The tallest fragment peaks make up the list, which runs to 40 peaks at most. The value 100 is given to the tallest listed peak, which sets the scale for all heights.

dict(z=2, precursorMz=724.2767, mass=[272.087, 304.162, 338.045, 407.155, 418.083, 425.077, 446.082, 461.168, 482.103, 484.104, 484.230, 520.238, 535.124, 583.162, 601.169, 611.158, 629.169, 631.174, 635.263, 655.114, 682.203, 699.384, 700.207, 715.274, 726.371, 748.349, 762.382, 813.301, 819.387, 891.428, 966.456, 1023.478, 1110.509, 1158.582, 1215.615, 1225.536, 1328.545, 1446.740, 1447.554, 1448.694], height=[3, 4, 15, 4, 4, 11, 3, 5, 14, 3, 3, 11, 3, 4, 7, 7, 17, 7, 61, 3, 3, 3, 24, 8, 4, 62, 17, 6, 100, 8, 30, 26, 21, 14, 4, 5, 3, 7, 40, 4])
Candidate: C[+119.0041]DSGFALDSEER
Posterior probability: 90%
Bonds covered: 9 of 11 | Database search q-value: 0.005 | Observed mass: 1446.539 Da
Peak labels:
  304.162 y2
  338.045 b2
  407.155 internal DSGF
  425.077 b3
  482.103 b4
  520.238 y4
  611.158 b5-H2O
  629.169 b5
  635.263 y5
  682.203 b6-H2O
  700.207 b6
  715.274 prec-H2O²⁺
  748.349 y6
  813.301 b7
  819.387 y7
  966.456 y8
  1023.478 y9
  1110.509 y10
  1225.536 y11
  1447.554 prec

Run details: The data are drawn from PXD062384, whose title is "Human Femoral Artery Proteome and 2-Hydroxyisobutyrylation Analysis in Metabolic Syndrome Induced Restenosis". Organism of origin: Homo sapiens. Protease used: trypsin. Note that the instrument was timsTOF Pro. Where isotope peaks gave a fragment's charge, it was converted to its singly charged m/z.